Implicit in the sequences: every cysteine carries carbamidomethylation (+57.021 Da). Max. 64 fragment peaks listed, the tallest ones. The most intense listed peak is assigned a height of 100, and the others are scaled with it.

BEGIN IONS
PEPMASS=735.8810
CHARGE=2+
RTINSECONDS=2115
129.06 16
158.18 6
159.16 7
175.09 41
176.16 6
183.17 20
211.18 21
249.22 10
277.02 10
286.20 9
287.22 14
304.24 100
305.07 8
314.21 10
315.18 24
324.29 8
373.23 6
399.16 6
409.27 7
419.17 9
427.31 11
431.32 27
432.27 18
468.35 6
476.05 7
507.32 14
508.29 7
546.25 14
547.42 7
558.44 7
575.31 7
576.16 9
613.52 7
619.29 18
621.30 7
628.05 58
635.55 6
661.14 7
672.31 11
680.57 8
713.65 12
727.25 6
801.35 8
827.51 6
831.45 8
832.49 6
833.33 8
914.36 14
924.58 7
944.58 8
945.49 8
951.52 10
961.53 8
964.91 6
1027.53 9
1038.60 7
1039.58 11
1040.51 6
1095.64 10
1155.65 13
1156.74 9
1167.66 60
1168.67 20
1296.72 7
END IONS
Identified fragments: [(175.09, "y1"), (304.24, "y2"), (419.17, "y3"), (575.31, "y4"), (628.05, "y10++"), (314.21, "b3"), (427.31, "b4"), (1167.66, "b10"), (1296.72, "b11"), (158.18, "y1-NH3"), (287.22, "y2-NH3"), (558.44, "y4-NH3"), (672.31, "y5-H2O"), (801.35, "y6-NH3"), (1027.53, "y8-NH3"), (409.27, "b4-H2O"), (635.55, "b6-H2O"), (286.20, "a3 or y2-H2O"), (1168.67, "b10 iso1")]
Peptide: SEPLLLQDRDER 99%
PTMs: none; Chemical formula: C61H103N19O23; Theoretical neutral mass: 1469.7474 Da; Mass error: +0.0 ppm; Matched intensity: 47%; Protein match: Enoyl-CoA hydratase domain-containing protein 3, mitochondrial (MSMEI_1554, I7FYG3); Position in protein: 2-13; Neutral mass: 1469.747 Da; Order not fixed by the main ion series: S1-E2, L5-D8

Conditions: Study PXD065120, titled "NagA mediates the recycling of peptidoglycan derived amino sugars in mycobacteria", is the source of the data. The biological source of the sample is Mycolicibacterium smegmatis. Recorded for this sample: material: whole cells; medium: Middlebrook 7H9; time: mid-exponential phase (OD600 0.8); genotype: nagA deletion mutant. Protease: trypsin. Instrument | Orbitrap Fusion. MS2 resolution: low (0.5 m/z tolerance).